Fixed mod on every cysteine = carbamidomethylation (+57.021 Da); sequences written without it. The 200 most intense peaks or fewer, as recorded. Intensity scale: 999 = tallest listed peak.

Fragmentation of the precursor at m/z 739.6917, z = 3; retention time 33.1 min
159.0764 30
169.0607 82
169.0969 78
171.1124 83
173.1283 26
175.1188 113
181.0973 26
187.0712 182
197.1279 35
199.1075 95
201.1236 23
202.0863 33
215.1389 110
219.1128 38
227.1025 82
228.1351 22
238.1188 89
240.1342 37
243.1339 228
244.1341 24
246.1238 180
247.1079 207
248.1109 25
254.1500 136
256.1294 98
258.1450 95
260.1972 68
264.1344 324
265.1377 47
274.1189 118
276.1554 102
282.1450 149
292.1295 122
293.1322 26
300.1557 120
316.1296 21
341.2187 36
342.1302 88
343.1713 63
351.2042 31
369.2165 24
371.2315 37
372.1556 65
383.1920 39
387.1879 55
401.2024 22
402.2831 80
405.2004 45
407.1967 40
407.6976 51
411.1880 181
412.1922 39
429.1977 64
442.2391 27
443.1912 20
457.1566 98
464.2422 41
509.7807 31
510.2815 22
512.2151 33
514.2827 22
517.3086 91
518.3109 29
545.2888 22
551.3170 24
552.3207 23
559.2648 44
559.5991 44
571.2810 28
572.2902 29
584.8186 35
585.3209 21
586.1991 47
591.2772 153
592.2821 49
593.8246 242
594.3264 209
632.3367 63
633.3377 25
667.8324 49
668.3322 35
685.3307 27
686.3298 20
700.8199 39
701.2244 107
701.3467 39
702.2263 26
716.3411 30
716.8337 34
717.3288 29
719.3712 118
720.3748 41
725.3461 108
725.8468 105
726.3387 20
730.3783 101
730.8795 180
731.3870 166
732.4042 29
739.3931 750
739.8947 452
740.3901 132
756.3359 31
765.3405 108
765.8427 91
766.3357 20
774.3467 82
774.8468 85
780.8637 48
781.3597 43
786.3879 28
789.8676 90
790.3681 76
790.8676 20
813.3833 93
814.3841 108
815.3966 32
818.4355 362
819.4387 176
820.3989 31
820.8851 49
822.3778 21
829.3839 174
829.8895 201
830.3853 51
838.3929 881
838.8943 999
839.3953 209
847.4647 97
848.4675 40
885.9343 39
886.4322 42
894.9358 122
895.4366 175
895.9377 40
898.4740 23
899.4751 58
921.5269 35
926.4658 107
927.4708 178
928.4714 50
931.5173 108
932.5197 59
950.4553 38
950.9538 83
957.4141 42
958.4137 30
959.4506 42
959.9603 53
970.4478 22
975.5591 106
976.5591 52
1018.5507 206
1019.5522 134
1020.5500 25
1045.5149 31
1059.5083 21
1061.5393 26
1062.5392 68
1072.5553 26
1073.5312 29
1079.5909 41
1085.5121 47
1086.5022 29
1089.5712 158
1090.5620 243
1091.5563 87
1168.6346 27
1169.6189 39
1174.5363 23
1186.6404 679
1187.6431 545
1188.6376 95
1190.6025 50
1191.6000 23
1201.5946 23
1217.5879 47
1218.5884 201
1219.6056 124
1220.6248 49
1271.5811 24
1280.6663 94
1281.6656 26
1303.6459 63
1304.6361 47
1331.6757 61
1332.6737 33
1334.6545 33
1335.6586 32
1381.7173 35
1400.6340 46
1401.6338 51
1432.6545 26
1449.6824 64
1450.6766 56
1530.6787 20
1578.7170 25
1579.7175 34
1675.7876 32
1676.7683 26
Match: EAVELEPDVQHGIEEVMHR
Estimated confidence: 0.50
Not ruled out: n/a
Peak assignments:
- b15++ isotope, 838.89
- b15++, 838.39
- b15++ 2nd isotope, 839.40
- b15-NH3++, 829.89
- b4-H2O+, 411.19
- y7-H2O+, 895.44
- b15-H2O++, 829.38
- b3-H2O+, 282.15
- y15++, 894.94
- b3+, 300.16
- y1+, 175.12
- y12++, 725.35
- y12++ isotope, 725.85
- internal EPD, 342.13
- y16-NH3++, 950.95
- y12+, 1449.68
- b4+, 429.20
- y12+ isotope, 1450.68
- y16++ isotope, 959.96
- b15-NH3++ isotope, 830.39
- y11++, 667.83
- y10-H2O+, 1217.59
- y15-H2O++ isotope, 886.43
- y16++, 959.45
- y15-H2O++, 885.93
- b4-H2O+ isotope, 412.19
- y16-H2O++, 950.46
- y11++ isotope, 668.33
- y12-NH3++, 716.83
- y11+, 1334.65
- b15+, 1675.79
- y11+ isotope, 1335.66
- y12-H2O++, 716.34
- y12-NH3++ isotope, 717.33
- y12-NH3+, 1432.65
- a4+, 401.20

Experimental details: The proteins underwent trypsin digestion. For these measurements the instrument was Orbitrap Fusion Lumos.